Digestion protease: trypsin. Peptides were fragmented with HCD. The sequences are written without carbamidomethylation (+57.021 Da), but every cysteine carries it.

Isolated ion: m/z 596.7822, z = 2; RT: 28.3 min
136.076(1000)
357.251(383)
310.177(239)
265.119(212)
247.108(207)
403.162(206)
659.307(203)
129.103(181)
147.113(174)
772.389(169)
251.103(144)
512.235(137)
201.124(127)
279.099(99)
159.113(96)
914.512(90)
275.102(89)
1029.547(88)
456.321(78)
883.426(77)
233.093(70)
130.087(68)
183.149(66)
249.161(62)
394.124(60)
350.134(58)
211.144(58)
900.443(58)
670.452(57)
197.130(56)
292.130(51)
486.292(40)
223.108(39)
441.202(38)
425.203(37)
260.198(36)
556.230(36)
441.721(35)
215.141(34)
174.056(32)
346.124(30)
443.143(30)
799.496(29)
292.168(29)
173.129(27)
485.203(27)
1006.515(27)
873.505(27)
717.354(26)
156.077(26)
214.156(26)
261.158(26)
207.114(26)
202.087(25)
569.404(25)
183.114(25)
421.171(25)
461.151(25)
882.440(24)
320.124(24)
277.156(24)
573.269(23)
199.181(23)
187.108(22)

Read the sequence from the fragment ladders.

For precursor m/z 596.7822 and charge 2+: neutral mass 1191.550 Da.

y ladder from the C-terminus, baseline water + proton = 19.018:
y1 147.113: +128.095 = K
y2 310.177: +163.064 = Y
y3 425.203: +115.026 = D
y4 512.235: +87.032 = S
y5 659.307: +147.072 = F
y6 772.389: +113.082 = L/I
y7 900.443: +128.054 = Q
Spacing between the final y ion and MH+: 292.11 = a gap that could be E + Y

That gives <292.11>QLFSDYK; these steps do not settle the rest. I and L are not distinguished.

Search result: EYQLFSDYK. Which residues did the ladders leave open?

292.11: EY, 292.106 by calculation
Calculated mass 1191.545 Da; observed 1191.550 Da.

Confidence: confident
Matched peaks:
| m/z | ion |
|---|---|
| 136.076 | imm Y |
| 310.177 | y2 |
| 265.119 | a2 |
| 403.162 | b3-H2O |
| 659.307 | y5 |
| 129.103 | y1-H2O |
| 147.113 | y1 |
| 772.389 | y6 |
| 512.235 | y4 |
| 275.102 | b2-H2O |
| 883.426 | y7-NH3 |
| 130.087 | y1-NH3 |
| 350.134 | internal FSD |
| 900.443 | y7 |
| 292.130 | internal YQ |
| 425.203 | y3 |
| 441.721 | y7-H2O++ |
| 292.168 | y2-H2O |
| 261.158 | internal LF |
| 421.171 | b3 |
| 882.440 | y7-H2O |
Probably mixed in: YDDETIVPLK (2+), giving y2 260.198, b2 279.099, y3 357.251, b3 394.124, y4 456.321, y5 569.404, y6 670.452, y7 799.496, y9 1029.547